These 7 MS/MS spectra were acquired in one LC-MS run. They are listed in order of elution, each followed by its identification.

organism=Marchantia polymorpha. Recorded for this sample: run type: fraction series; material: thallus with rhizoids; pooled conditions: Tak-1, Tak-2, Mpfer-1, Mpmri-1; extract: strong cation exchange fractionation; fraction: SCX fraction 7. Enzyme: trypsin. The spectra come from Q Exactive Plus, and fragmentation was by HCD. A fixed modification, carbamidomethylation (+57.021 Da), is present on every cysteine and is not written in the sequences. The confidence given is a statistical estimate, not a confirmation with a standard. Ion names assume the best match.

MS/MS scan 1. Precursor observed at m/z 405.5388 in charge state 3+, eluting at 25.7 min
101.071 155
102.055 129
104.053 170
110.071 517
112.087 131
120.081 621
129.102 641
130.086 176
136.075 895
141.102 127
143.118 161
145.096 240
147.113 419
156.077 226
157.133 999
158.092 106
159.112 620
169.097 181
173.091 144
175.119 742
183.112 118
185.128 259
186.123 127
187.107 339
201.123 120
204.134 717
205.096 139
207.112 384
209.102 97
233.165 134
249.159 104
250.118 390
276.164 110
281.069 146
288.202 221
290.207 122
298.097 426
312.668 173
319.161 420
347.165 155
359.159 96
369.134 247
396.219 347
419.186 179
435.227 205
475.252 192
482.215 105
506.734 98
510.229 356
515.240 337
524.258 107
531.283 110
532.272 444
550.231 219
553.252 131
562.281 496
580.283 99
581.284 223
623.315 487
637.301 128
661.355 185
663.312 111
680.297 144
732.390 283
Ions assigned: {"147.113": "y1 +K", "204.134": "y2 +G", "319.161": "y3 +D", "475.252": "y5 +GV", "562.281": "y6 +S", "661.355": "y7 +V", "732.390": "y8 +A", "435.227": "y9(2+) +H", "515.240": "y10(2+) +C", "185.128": "b2 +AL", "482.215": "b4 +CH", "553.252": "b5 +A", "129.102": "y1-H2O", "130.086": "y1-NH3", "186.123": "y2-H2O", "187.107": "y2-NH3", "506.734": "y10-NH3(2+)", "157.133": "a2", "369.134": "internal CHA", "110.071": "immonium H"}
Hits:
* ALCHAVSGVDGK as its M+1 isotope, 0.99
Matched intensity: 40%
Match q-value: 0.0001

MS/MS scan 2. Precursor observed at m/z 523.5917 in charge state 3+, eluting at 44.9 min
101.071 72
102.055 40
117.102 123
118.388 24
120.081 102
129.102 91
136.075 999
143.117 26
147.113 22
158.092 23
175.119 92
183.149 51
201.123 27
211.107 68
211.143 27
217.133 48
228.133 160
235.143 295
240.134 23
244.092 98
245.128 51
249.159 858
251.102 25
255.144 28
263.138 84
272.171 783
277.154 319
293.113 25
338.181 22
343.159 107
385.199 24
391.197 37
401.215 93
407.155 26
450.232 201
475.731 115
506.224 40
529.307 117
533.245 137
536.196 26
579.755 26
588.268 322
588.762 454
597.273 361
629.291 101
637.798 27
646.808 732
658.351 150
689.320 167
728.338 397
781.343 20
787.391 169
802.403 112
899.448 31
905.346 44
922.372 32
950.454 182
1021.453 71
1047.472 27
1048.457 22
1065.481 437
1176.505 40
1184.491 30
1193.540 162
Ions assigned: {"175.119": "y1 +R", "272.171": "y2 +P", "401.215": "y3 +E", "529.307": "y4 +K", "658.351": "y5 +E", "787.391": "y6 +E", "950.454": "y7 +Y", "475.731": "y7(2+)", "1065.481": "y8 +D", "533.245": "y8(2+)", "1193.540": "y9 +Q", "597.273": "y9(2+)", "646.808": "y10(2+) +V", "728.338": "y11(2+) +Y", "277.154": "b2 +IY", "158.092": "y1-NH3", "255.144": "y2-NH3", "385.199": "y6-H2O(2+)", "1047.472": "y8-H2O", "1048.457": "y8-NH3", "1176.505": "y9-NH3", "588.268": "y9-H2O(2+)", "588.762": "y9-NH3(2+)", "637.798": "y10-H2O(2+)", "249.159": "a2", "228.133": "internal VQ", "235.143": "internal YV-CO", "244.092": "internal QD", "263.138": "internal YV", "293.113": "internal YE", "343.159": "internal VQD", "391.197": "internal YVQ", "407.155": "internal QDY", "506.224": "internal YVQD", "536.196": "internal QDYE", "101.071": "immonium Q", "102.055": "immonium E", "136.075": "immonium Y"}
Hits:
* IYVQDYEEKEPR, 0.99
Matched intensity: 84%
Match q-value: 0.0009
From protein: Guanosine nucleotide diphosphate dissociation inhibitor (AXG93_4620s1770, A0A176VYM0)
Species: Marchantia polymorpha
Termini: one end was not made by the enzyme

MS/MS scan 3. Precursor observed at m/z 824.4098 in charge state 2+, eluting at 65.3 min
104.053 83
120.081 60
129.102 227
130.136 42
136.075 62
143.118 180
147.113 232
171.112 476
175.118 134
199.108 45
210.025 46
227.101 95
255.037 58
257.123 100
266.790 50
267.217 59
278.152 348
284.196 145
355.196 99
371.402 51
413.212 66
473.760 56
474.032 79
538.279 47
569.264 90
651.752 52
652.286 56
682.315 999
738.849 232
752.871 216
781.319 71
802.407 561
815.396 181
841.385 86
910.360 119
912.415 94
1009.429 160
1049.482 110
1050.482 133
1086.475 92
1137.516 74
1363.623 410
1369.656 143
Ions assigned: {"147.113": "y1 +K", "278.152": "y2 +M", "781.319": "y6", "910.360": "y7 +E", "1009.429": "y8 +V", "1137.516": "y9 +K", "569.264": "y9(2+)", "1363.623": "y11 +PE", "682.315": "y11(2+)", "738.849": "y12(2+) +L", "171.112": "b2 +AV", "284.196": "b3 +L", "1369.656": "b12", "129.102": "y1-H2O", "143.118": "a2", "815.396": "precursor-NH3(2+)", "199.108": "internal PE-CO", "227.101": "internal PE", "355.196": "internal PEK", "104.053": "immonium M"}
Hits:
* AVLPEKVEECVDMK as its M+1 isotope, 0.99
Matched intensity: 66%
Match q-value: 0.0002
From protein: Uncharacterized protein (AXG93_773s1860, A0A176WCI0)
Species: Marchantia polymorpha

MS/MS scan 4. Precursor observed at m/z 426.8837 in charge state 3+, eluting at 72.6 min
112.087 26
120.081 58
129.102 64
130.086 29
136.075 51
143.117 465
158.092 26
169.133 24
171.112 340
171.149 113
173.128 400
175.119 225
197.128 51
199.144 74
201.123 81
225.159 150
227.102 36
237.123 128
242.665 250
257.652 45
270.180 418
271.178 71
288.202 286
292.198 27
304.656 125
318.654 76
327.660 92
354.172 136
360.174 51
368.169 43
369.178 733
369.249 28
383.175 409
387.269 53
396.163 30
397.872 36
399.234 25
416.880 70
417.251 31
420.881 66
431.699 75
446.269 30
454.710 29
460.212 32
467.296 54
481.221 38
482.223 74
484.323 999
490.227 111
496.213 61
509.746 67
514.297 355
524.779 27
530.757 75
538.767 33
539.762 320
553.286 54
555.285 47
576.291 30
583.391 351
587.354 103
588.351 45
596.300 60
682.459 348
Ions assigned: {"175.119": "y1 +R", "288.202": "y2 +I", "514.297": "y4 +PE", "257.652": "y4(2+)", "454.710": "y8(2+)", "490.227": "y9(2+) +A", "539.762": "y10(2+) +V", "596.300": "y11(2+) +L", "397.872": "y11(3+)", "201.123": "b2 +SL", "158.092": "y1-NH3", "271.178": "y2-NH3", "399.234": "y3-H2O", "481.221": "y9-H2O(2+)", "530.757": "y10-H2O(2+)", "173.128": "a2", "420.881": "precursor-H2O(3+)", "112.087": "immonium R-NH3"}
Hits:
* SLVALGGEPEIR plus a calcium ion in place of two protons (+37.947 Da), site not determined, 0.90
From protein: ribose-5-phosphate isomerase (AXG93_4332s1150, A0A176W2D7)
Species: Marchantia polymorpha

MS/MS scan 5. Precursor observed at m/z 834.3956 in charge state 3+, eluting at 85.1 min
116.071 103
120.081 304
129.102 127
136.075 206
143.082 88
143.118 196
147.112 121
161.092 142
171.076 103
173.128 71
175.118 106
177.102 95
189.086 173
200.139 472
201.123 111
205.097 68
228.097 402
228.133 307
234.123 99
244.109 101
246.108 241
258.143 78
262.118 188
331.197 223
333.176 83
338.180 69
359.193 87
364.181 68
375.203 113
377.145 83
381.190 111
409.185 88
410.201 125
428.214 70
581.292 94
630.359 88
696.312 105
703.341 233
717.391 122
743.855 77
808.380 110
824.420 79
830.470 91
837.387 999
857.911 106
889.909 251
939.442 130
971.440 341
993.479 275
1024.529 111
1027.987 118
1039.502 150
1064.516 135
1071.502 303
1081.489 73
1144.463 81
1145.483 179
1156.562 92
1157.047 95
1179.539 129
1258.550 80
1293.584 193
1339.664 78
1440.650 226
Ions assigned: {"147.112": "y1 +K", "333.176": "y3 +GE", "581.292": "y5 +FT", "696.312": "y6 +D", "824.420": "y7 +K", "1024.529": "y9 +SL", "1339.664": "y12 +SDL", "743.855": "y13(2+) +M(+15.99)", "808.380": "y14(2+) +E", "889.909": "y15(2+) +Y", "971.440": "y16(2+) +Y", "1027.987": "y17(2+) +L", "1071.502": "y18(2+) +S", "1156.562": "y20(2+) +GI", "189.086": "b2 +ST", "246.108": "b3 +G", "359.193": "b4 +I", "129.102": "y1-H2O", "258.143": "y2-H2O", "857.911": "y15-CH4SO(2+)", "939.442": "y16-CH4SO(2+)", "1039.502": "y18-CH4SO(2+)", "171.076": "b2-H2O", "228.097": "b3-H2O", "428.214": "b5-H2O", "161.092": "a2", "331.197": "a4", "120.081": "immonium F", "136.075": "immonium Y"}
Hits:
* STGISLYYEM(+15.99)SDLSLKDFTGEK as its M+1 isotope, 0.99
Matched intensity: 44%
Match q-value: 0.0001
From protein: Tr-type G domain-containing protein (AXG93_1040s1360, A0A176VGF7)
Species: Marchantia polymorpha

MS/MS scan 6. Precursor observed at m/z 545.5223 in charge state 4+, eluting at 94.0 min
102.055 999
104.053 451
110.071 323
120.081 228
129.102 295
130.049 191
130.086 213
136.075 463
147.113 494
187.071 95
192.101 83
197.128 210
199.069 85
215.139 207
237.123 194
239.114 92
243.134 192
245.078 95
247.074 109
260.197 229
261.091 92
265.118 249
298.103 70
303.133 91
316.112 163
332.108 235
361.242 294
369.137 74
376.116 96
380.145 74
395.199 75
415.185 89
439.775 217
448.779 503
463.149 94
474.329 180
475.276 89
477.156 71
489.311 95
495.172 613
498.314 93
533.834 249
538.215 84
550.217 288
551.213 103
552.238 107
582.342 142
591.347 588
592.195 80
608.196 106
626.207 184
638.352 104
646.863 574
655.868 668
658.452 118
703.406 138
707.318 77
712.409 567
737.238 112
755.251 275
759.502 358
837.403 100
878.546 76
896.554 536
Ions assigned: {"147.113": "y1 +K", "260.197": "y2 +L", "361.242": "y3 +T", "474.329": "y4 +L", "658.452": "y6 +AI", "759.502": "y7 +T", "896.554": "y8 +H", "448.779": "y8(2+)", "498.314": "y9(2+) +V", "533.834": "y10(2+) +A", "591.347": "y11(2+) +D", "655.868": "y12(2+) +E", "712.409": "y13(2+) +L", "475.276": "y13(3+)", "265.118": "b2 +YT", "380.145": "b3 +D", "495.172": "b4 +D", "626.207": "b5 +M", "755.251": "b6 +E", "129.102": "y1-H2O", "130.086": "y1-NH3", "878.546": "y8-H2O", "439.775": "y8-H2O(2+)", "489.311": "y9-H2O(2+)", "582.342": "y11-H2O(2+)", "646.863": "y12-H2O(2+)", "703.406": "y13-H2O(2+)", "477.156": "b4-H2O", "608.196": "b5-H2O", "737.238": "b6-H2O", "237.123": "a2", "187.071": "internal DA", "197.128": "internal LT-H2O", "215.139": "internal LT", "239.114": "internal HT", "243.134": "internal EL", "245.078": "internal ED", "247.074": "internal DM", "261.091": "internal ME", "298.103": "internal EDA-H2O", "316.112": "internal EDA", "332.108": "internal TDD", "376.116": "internal DME", "415.185": "internal EDAV", "463.149": "internal TDDM", "102.055": "immonium E", "104.053": "immonium M", "110.071": "immonium H", "136.075": "immonium Y"}
Hits:
* YTDDMELEDAVHTAILTLK as its M+1 isotope, 0.99
Matched intensity: 88%
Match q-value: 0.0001
From protein: Proteasome subunit alpha type (AXG93_3271s1310, A0A176VMP1)
Species: Marchantia polymorpha

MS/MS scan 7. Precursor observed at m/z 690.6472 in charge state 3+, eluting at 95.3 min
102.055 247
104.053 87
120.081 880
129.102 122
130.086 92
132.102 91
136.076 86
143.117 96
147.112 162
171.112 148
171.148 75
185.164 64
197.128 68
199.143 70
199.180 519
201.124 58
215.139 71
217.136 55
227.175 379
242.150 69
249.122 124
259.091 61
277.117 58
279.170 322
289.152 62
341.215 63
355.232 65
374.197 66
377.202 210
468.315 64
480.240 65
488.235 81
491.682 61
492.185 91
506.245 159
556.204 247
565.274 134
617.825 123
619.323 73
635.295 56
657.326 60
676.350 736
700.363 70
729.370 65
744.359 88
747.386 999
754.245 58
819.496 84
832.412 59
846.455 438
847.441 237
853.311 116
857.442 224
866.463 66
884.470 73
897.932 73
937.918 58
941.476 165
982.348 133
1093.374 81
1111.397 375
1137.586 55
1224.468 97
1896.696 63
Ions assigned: {"147.112": "y1 +K", "377.202": "y3 +TE", "506.245": "y4 +E", "619.323": "y5 +I", "676.350": "y6 +G", "747.386": "y7 +A", "374.197": "y7(2+)", "846.455": "y8 +V", "227.175": "b2 +LL", "754.245": "b6", "853.311": "b7 +V", "982.348": "b8 +E", "1111.397": "b9 +E", "129.102": "y1-H2O", "130.086": "y1-NH3", "488.235": "y4-H2O", "729.370": "y7-H2O", "199.180": "a2", "143.117": "internal VA-CO", "171.112": "internal VA", "242.150": "internal AGI", "259.091": "internal EE", "341.215": "internal IVAG", "102.055": "immonium E"}
Hits:
* LLEESEVEEIVAGIETEK + an iron(III) ion in place of three protons (+52.911 Da) (site open), 0.90